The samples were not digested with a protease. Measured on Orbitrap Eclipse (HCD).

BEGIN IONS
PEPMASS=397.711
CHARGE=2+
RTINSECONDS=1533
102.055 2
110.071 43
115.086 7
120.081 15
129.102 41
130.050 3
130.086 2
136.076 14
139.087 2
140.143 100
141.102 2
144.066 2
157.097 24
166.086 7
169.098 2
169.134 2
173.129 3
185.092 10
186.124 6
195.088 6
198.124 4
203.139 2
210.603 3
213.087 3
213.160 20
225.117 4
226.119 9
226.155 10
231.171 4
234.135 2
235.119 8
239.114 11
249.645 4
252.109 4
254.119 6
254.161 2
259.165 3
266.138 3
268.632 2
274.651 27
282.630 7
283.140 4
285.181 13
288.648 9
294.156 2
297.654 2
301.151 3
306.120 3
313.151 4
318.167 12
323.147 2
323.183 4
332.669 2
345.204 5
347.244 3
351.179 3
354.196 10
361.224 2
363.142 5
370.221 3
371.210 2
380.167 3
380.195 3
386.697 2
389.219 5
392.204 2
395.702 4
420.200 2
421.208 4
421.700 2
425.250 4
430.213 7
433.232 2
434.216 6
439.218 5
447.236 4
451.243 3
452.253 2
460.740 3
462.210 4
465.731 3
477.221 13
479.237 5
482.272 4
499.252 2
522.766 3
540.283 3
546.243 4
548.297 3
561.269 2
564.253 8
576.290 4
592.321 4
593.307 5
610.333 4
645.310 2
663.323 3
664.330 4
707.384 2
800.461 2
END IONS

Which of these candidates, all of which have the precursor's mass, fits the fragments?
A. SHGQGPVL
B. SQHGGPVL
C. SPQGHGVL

C, peptide SPQGHGVL. Counting the matched b and y ions gives 6 for A, 6 for B and 12 for C.

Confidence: 0.99
Identified fragments: immonium H 110.07 | a2 157.10 | y2-18 213.16 | internal PQGHG 477.22 | y7^2+ 354.20 | b2 185.09 | b6 564.25 | b6^2+ 282.63 | b5^2+ 254.12 | y6-17 593.31 | y4 425.25 | internal PQGHGV 576.29 | b6-18 546.24 | b3 313.15 | internal GHG 252.11 | y6 610.33 | y2 231.17 | y5 482.27 | internal PQG 283.14 | internal GHGV 351.18 | b7 663.32 | internal QGHG 380.17 | y7 707.38 | internal QGH 323.15 | internal HGV 294.16 | internal PQGH 420.20 | b7-18 645.31